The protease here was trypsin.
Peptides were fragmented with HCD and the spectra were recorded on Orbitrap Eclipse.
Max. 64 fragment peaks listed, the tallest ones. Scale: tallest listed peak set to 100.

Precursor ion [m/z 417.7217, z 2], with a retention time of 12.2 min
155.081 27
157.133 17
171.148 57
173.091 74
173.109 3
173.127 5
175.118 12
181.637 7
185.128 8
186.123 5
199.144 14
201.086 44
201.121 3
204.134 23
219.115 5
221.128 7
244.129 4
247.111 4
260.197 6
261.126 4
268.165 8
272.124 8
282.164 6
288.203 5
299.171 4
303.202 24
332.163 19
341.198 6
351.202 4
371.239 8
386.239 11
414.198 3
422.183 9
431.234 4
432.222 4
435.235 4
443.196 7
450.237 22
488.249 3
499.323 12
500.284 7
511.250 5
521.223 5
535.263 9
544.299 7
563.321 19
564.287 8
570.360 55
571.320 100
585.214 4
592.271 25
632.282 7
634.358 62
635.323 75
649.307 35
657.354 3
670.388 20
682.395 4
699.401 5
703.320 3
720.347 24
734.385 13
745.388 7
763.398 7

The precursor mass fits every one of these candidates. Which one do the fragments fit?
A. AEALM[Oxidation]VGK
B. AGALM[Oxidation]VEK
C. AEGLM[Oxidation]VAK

AEALM[Oxidation]VGK, candidate A. Series b and y, matched ions: 9 for A, 1 for B and 3 for C.

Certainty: 99%
Peak identities:
204.134  y2
303.202  y3
450.237  y4
563.321  y5
282.164  y5++
634.358  y6
763.398  y7
201.086  b2
272.124  b3
186.123  y2-H2O
386.239  y4-CH4SO
499.323  y5-CH4SO
570.360  y6-CH4SO
699.401  y7-CH4SO
745.388  y7-H2O
173.091  a2
244.129  a3
332.163  int ALM[Oxidation]
431.234  int ALM[Oxidation]V